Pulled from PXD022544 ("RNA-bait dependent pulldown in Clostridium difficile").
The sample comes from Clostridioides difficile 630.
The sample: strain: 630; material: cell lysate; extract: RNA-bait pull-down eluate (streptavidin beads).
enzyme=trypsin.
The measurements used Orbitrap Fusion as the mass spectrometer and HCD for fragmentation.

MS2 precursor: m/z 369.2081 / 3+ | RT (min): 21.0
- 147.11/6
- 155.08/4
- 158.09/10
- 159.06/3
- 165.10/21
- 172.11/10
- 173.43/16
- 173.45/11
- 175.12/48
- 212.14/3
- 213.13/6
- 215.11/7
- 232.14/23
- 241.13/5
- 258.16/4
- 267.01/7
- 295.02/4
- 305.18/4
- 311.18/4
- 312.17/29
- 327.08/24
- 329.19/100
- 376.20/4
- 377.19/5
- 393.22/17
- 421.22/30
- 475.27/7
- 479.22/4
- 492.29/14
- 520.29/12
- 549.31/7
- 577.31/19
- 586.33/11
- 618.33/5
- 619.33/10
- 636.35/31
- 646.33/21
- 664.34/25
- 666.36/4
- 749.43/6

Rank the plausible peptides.
RTYVGSIPGR (firm, 99%)

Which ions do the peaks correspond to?
int PG (155.08); y1-NH3 (158.09); y3 2+ (165.10); y1 (175.12); y2-NH3 (215.11); y2 (232.14); b2-NH3 (241.13); b2 (258.16); y3-H2O (311.18); y3-NH3 (312.17); y3 (329.19); a3 (393.22); b3 (421.22); a4 (492.29); b4 (520.29); a5 (549.31); b5 (577.31); y6 (586.33); a6 (636.35); b6-H2O (646.33); b6 (664.34)

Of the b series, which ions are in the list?
b2, b3, b4, b5 and b6.

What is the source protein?
Lon protease (lon, Q180E4), residues 402 to 411.

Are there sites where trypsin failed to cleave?
1, on the C-terminal side of R1.